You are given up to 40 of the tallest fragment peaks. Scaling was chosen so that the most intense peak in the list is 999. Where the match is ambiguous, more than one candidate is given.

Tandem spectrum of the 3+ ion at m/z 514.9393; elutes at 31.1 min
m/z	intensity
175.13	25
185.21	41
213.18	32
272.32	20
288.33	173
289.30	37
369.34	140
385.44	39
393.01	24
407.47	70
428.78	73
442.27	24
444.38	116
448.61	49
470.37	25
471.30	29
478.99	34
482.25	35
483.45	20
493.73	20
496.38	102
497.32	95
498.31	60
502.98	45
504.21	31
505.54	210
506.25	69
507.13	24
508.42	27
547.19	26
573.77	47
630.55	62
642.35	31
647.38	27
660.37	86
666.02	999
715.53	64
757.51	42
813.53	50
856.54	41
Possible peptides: {"LVALIHPHQDEDR": "toss-up", "IVALIHPHQDEDR": "toss-up"}
The I/L forms fit the peaks equally well.
Precursor neutral mass: 1541.796 Da
Assignments for the leading candidate:
175.13 y1
185.21 a2
213.18 b2
369.34 a4
444.38 y11+++
448.61 y7++
496.38 b9-H2O++
505.54 b9++
573.77 y9++
630.55 y10++
647.38 b6
666.02 y11++
715.53 y12++

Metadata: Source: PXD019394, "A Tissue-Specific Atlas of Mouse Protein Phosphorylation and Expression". Origin (species): Mus musculus. Recorded for this sample: run type: fraction series; material: brain; extract: whole proteome, in-gel tryptic digest; fraction: 5. Protease used: trypsin. Fragmentation by CID; spectra measured on LTQ Orbitrap. Fragments were measured at unit resolution, so match them within 0.5 m/z.